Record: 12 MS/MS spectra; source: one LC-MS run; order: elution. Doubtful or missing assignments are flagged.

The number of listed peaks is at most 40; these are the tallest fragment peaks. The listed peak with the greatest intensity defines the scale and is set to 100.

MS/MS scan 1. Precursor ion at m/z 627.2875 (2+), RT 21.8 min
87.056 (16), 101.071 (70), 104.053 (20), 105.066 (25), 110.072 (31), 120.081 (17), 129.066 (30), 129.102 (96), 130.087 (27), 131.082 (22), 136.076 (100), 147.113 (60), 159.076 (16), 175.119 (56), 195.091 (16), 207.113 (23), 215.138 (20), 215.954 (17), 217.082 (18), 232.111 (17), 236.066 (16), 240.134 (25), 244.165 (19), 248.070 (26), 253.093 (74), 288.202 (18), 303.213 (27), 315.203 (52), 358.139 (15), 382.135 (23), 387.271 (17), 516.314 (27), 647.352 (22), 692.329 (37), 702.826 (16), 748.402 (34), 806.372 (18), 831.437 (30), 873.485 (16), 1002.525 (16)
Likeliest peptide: NDQM[+15.9949]TMEVIR selected as M+1
Assignment confidence: 99%
Runners-up: none
Elemental formula: C49H85N15O19S2
Residues whose order the peaks leave open: N1-Q3
Interpreted peaks: y1 +R 175.119, y2 +I 288.202, y3 +V 387.271, y4 +E 516.314, y5 +M 647.352, y6 +T 748.402, b3 +NDQ 358.139, y7-CH4SO 831.437, a1 87.056, imm(Q) 101.071, imm(M) 104.053

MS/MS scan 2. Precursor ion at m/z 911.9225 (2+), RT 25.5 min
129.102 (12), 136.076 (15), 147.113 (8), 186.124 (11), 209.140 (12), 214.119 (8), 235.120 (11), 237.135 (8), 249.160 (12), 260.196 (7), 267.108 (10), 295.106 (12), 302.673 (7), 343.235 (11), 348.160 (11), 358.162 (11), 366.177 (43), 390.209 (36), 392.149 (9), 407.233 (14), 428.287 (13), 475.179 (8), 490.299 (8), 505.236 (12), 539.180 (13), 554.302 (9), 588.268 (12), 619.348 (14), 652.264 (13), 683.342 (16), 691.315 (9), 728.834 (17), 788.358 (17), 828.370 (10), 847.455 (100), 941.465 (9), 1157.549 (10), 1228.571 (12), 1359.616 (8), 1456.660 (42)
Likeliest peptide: VEHPMASELHWDGTGR selected as M+1
Assignment confidence: 99%
Runners-up: none
Elemental formula: C78H116N24O25S
Residues whose order the peaks leave open: V1-H3, A6-E8, G13-R16
Interpreted peaks: y4 390.209, y5 +D 505.236, y6 +W 691.315, y7 +H 828.370, y8 +L 941.465, y11 +ASE 1228.571, y12 +M 1359.616, y13 +P 1456.660, y13++ 728.834, b3 +VEH 366.177, y14-H2O++ 788.358

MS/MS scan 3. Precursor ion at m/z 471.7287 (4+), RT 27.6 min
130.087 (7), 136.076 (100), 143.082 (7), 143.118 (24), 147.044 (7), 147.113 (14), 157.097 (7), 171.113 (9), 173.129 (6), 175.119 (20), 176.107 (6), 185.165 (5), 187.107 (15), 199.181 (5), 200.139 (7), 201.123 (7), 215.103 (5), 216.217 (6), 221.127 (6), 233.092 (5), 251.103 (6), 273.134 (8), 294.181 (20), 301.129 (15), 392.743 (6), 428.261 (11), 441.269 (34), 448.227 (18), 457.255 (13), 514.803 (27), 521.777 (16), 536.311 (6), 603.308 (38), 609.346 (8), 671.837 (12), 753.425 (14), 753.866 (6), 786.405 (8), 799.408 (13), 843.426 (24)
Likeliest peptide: YDVYHYEGVMPRPTR selected as M+1
Assignment confidence: 90%
Runners-up: none
Elemental formula: C85H123N23O24S
Residues whose order the peaks leave open: Y1-Y4, G8-T14
Interpreted peaks: y1 +R 175.119, y8++ 457.255, y9++ +E 521.777, y10++ +Y 603.308, y11++ +H 671.837, y11+++ 448.227, y5-NH3 609.346, a2 251.103, internal-GV 157.097, internal-DV-CO 187.107, internal-DV 215.103, internal-YH-CO 273.134, internal-YH 301.129, imm(Y) 136.076

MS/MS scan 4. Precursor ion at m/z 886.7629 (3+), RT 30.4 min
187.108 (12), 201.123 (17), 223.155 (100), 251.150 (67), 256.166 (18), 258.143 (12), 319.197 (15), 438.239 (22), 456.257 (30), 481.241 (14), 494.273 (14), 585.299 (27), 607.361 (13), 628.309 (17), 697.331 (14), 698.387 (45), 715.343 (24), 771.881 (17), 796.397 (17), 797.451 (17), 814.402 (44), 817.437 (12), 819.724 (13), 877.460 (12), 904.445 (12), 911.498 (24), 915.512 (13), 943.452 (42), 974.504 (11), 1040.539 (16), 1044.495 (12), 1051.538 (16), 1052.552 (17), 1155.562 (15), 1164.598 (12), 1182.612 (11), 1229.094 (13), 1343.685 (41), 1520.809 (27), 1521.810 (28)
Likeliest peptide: TVPPTANFSVETGSNDENVIEHTAK selected as M+1
Assignment confidence: 90%
Runners-up: none
Elemental formula: C113H177N31O43
Residues whose order the peaks leave open: T1-V2, P3-N15, T23-K25
Interpreted peaks: y3 +TAK 319.197, y4 +H 456.257, y5 +E 585.299, y6 +I 698.387, y7 +V 797.451, y8 +N 911.498, y9 +E 1040.539, y10 +D 1155.562, y23+++ 819.724, b2 +TV 201.123, internal-IEHT 481.241, internal-PPTANF 628.309

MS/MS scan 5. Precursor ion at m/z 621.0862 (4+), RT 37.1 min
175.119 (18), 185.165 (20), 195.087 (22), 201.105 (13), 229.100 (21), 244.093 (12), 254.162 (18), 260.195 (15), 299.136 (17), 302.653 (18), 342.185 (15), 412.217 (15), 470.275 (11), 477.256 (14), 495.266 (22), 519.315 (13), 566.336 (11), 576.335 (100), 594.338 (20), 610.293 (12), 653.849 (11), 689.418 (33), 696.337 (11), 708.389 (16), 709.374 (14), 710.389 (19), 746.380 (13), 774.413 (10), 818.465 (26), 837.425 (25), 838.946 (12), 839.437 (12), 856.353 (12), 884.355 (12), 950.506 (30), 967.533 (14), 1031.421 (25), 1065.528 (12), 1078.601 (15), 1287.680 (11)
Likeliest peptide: DPRPGSVNEIKPMLQELGGTTIK selected as M+1
Assignment confidence: 90%
Runners-up: none
Elemental formula: C107H182N30O35S
Residues whose order the peaks leave open: D1-S6, N8-I10, P12-Q15, G19-T21, I22-K23
Interpreted peaks: y2 +IK 260.195, y5 +GTT 519.315, y6 +G 576.335, y7 +L 689.418, y8 +E 818.465, y12 1287.680, y13++ +K 708.389, b6 610.293, b7 +V 709.374, b10 +NEI 1065.528, internal-PML 342.185, internal-IKPM 470.275, internal-PRPGS 495.266, internal-PRPGSV 594.338

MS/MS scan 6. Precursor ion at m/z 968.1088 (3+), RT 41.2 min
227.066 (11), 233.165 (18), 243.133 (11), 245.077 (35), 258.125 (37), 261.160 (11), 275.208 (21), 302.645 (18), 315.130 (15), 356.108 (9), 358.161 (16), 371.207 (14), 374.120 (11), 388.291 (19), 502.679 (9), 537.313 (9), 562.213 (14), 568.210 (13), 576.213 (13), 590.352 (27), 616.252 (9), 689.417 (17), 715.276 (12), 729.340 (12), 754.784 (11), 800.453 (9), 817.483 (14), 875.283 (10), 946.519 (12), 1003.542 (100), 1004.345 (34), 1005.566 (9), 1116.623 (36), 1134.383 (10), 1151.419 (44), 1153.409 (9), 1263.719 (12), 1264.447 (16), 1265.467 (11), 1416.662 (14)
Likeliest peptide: NNDSHFC[+57.0215]EFLEDEFLGEQVSDIKK selected as M+2
Assignment confidence: 99%
Runners-up: none
Elemental formula: C126H186N32O45S
Residues whose order the peaks leave open: N1-H5, C7-E8, L10-D12, E13-F14, S20-D21
Interpreted peaks: y2 +KK 275.208, y3 +I 388.291, y5 +SD 590.352, y6 +V 689.417, y7 +Q 817.483, y8 +E 946.519, y9 +G 1003.542, y10 +L 1116.623, b5 568.210, b6 +F 715.276, b8 +C[+57.0215]E 1004.345, b8++ 502.679, b9 +F 1151.419, b9++ 576.213, b12++ +LED 754.784, y7-NH3 800.453, b9-NH3 1134.383, internal-ED-H2O 227.066, internal-FL-CO 233.165, internal-LE 243.133, internal-ED 245.077, internal-FL 261.160, internal-GEQ 315.130, internal-EDE-H2O 356.108, internal-LED 358.161, internal-EDE 374.120

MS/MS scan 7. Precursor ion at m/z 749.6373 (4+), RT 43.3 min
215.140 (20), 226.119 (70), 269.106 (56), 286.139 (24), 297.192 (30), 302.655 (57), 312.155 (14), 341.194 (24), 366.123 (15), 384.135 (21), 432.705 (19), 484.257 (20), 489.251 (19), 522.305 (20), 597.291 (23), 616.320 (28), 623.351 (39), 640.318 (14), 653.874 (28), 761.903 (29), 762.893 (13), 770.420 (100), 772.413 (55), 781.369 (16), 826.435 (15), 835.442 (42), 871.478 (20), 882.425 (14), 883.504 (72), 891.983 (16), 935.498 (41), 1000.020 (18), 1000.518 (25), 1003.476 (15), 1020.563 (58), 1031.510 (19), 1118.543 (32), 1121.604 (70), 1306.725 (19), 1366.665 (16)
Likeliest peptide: HMDKPTATLESLFTDGKTHLFTFVTR selected as M+2
Assignment confidence: 99%
Runners-up: none
Elemental formula: C135H209N35O40S
Residues whose order the peaks leave open: H1-M2, K4-A7, T14-D15, G16-K17, F23-R26
Interpreted peaks: y4 522.305, y5 +T 623.351, y6 +F 770.420, y7 +L 883.504, y8 +H 1020.563, y9 +T 1121.604, y11 +GK 1306.725, y11++ 653.874, y13++ +TD 761.903, y14++ +F 835.442, y15++ +L 891.983, y16++ +S 935.498, y17++ +E 1000.020, b2 +HM 269.106, b3 +D 384.135, b7 781.369, b8 +T 882.425, y14-H2O++ 826.435, b3-H2O 366.123, b8-H2O++ 432.705, b9-H2O++ 489.251, b11-H2O++ 597.291, internal-TL 215.140, y17++ iso1 1000.518

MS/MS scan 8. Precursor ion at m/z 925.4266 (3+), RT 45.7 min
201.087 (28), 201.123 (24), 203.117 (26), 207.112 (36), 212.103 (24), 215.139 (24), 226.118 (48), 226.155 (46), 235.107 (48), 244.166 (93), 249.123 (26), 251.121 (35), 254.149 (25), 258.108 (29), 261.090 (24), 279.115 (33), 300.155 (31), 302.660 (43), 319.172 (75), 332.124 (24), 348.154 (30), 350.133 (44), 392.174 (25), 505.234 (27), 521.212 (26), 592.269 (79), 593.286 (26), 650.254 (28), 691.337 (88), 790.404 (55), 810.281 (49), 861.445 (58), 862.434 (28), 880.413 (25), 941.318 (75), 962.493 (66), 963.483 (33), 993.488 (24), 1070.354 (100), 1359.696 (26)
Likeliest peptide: FMLNGALTLGTLDGANIEMC[+57.0215]EEC[+57.0215]GR selected as M+2
Assignment confidence: 75%
Runners-up: FMLN[+0.9840]GALTLGTLDGANIEMC[+57.0215]EEC[+57.0215]GR selected as M+1 (15%)
Interpreted peaks (top candidate): y3 +C[+57.0215]GR 392.174, y4 +E 521.212, y5 +E 650.254, y6 +C[+57.0215] 810.281, y7 +M 941.318, y8 +E 1070.354, b2 +FM 279.115, a2 251.121

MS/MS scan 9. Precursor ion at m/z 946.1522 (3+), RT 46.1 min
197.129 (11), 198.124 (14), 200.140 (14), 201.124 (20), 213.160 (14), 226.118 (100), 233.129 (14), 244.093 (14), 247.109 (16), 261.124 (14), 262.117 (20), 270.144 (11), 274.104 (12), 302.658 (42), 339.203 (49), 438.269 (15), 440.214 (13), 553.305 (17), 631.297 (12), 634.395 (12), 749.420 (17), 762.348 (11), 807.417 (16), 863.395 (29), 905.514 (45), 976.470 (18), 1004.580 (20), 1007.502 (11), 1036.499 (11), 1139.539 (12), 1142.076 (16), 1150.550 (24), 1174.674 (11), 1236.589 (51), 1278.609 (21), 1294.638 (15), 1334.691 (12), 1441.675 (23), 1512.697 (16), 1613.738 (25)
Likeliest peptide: VDPQIVAVTSLVTAYQNNDVKEFER selected as M+1
Assignment confidence: 90%
Runners-up: none
Elemental formula: C125H199N33O42
Residues whose order the peaks leave open: V1-Q4, V6-V8, T9-V12, N18-E22, F23-R25
Interpreted peaks: y3++ +FER 226.118, y8 1036.499, y9 +N 1150.550, y10 +Q 1278.609, y11 +Y 1441.675, y12 +A 1512.697, y13 +T 1613.738, y17++ 1007.502, y20++ +VAV 1142.076, b4 440.214, b5 +I 553.305, y10-NH3++ 631.297, b9-H2O 905.514, internal-PQI 339.203, internal-PQIV 438.269

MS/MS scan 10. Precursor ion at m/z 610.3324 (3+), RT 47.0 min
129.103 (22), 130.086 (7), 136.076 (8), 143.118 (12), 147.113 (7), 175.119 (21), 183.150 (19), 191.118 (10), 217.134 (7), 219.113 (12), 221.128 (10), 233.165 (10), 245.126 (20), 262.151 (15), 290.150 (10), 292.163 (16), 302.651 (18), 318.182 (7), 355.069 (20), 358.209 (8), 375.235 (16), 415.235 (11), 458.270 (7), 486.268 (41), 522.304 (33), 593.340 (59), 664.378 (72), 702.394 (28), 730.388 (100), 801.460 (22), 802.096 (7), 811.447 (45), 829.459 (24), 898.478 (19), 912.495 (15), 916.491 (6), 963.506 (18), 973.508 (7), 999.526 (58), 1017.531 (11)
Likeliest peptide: ERTVPFVSTFAAFLSR selected as M+1
Assignment confidence: 99%
Runners-up: none
Elemental formula: C85H130N22O23
Residues whose order the peaks leave open: E1-V4
Interpreted peaks: y1 +R 175.119, y2 +S 262.151, y3 +L 375.235, y4 +F 522.304, y5 +A 593.340, y6 +A 664.378, y7 +F 811.447, y8 +T 912.495, y9 +S 999.526, b4 486.268, b5++ +P 292.163, b6 +F 730.388, b7 +V 829.459, b7++ 415.235, b8 +S 916.491, b9 +T 1017.531, y2-NH3 245.126, y3-NH3 358.209, b8-H2O 898.478, a4 458.270, a6 702.394, a7 801.460, internal-FA-CO 191.118, internal-FA 219.113, internal-FAA 290.150

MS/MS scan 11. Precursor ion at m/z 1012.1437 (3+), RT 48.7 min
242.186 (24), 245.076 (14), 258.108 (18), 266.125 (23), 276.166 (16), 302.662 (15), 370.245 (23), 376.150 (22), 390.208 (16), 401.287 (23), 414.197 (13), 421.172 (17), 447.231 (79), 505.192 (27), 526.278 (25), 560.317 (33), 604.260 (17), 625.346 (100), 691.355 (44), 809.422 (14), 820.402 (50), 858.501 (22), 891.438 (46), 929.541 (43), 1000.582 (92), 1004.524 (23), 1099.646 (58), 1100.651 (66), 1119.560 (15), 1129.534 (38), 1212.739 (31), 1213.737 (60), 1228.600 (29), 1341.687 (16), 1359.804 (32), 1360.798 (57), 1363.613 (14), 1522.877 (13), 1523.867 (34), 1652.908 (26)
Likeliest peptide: HQFIVPYDEVIAEEDEDLAEMLGNTR selected as M+1
Assignment confidence: 99%
Runners-up: none
Elemental formula: C132H201N33O47S
Residues whose order the peaks leave open: H1-Q2, F3-I4, P6-E9, A12-E14, D15-E16, T25-R26
Interpreted peaks: y2 +TR 276.166, y3 +N 390.208, y4 +G 447.231, y5 +L 560.317, y6 +M 691.355, y7 +E 820.402, y8 +A 891.438, y9 +L 1004.524, y10 +D 1119.560, y12 +DE 1363.613, b2 +HQ 266.125, b4 +FI 526.278, b5 +V 625.346, b9 1129.534, b10 +V 1228.600, b11 +I 1341.687, internal-DE 245.076, internal-PYD 376.150, internal-PYDE 505.192, internal-PYDEV 604.260

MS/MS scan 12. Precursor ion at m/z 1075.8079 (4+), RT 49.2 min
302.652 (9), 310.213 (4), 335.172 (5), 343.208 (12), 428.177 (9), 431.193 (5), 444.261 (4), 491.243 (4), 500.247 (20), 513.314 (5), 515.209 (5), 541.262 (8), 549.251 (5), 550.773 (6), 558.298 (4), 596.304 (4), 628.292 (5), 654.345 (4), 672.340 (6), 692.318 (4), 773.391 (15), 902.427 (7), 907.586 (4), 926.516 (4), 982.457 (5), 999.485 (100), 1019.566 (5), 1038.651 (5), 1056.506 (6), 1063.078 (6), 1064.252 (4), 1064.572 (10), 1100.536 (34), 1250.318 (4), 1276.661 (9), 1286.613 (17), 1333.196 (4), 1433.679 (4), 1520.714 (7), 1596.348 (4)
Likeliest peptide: LLDKKPIVMPVGINDFAWSPTDNIISFWTPETNNTPAR selected as M+2
Assignment confidence: 90%
Runners-up: none
Elemental formula: C197H301N49O57S
Residues whose order the peaks leave open: L1-V8, P10-A17, P20-N23, P36-R38
Interpreted peaks: y3 +PAR 343.208, y4 +T 444.261, y5 +N 558.298, y6 +N 672.340, y7 +T 773.391, y8 +E 902.427, y9 +P 999.485, y9++ 500.247, y10 +T 1100.536, y10++ 550.773, y11 +W 1286.613, y12 +F 1433.679, y13 +S 1520.714, b8 907.586, b9 +M 1038.651, b17++ 926.516, b18++ +W 1019.566, b19++ +S 1063.078, b23++ 1276.661, b24++ +I 1333.196, y9-NH3 982.457, y9-H2O++ 491.243, internal-PIV 310.213, internal-PTDN 428.177, internal-PTDNI 541.262, internal-PVGIND 596.304, internal-PTDNII 654.345

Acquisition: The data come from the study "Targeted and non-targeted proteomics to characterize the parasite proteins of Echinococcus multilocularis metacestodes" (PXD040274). Sample: Echinococcus multilocularis. Conditions of this sample: material: metacestode vesicle tissue; method: nanoLC C18, Q Exactive, data-dependent label-free. Digestion was done with trypsin. Fragmentation = HCD.